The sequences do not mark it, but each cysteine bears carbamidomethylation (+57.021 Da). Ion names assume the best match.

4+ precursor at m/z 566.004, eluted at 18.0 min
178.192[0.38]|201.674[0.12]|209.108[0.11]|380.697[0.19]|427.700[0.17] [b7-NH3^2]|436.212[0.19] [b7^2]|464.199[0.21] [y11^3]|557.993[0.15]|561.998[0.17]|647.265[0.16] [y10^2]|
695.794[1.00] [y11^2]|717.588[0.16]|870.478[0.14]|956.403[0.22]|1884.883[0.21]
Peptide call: KRPCNSQPCSQRPDDQCK
ID confidence: possible
Observed mass: 2259.987 Da

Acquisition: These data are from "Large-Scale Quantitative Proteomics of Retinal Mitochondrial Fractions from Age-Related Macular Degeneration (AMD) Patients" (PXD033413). Species: Homo sapiens. The sample was digested using trypsin. Instrument of acquisition: Orbitrap Fusion Lumos.